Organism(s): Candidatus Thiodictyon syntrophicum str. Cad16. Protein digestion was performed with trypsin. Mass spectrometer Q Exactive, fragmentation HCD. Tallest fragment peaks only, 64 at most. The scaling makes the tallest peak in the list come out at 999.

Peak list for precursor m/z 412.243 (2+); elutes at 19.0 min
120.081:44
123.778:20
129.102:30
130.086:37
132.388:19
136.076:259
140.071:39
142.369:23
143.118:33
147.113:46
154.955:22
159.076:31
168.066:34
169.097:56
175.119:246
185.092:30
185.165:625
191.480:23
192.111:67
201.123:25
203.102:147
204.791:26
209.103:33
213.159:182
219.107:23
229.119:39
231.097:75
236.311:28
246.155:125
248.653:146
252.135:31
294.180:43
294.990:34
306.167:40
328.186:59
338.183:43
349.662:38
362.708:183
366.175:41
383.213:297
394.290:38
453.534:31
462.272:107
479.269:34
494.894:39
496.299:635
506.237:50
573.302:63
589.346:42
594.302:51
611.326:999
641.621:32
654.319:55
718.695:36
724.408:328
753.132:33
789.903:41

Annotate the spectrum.
175.119  y1 +R
246.155  y2 +A
383.213  y3 +H
496.299  y4 +L
248.653  y4 2+
611.326  y5 +D
306.167  y5 2+
724.408  y6 +L
362.708  y6 2+
213.159  b2 +VL
328.186  b3 +D
479.269  y4-NH3
594.302  y5-NH3
185.165  a2
201.123  internal LD-CO
209.103  internal HA
229.119  internal LD
366.175  internal DLH

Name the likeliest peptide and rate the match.
VLDLHAR
Assignment confidence: 99%

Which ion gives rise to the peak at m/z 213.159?
At m/z 213.159: b2, corresponding to the first 2 residues (VL), charge 1+.

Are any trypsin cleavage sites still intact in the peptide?
There are none.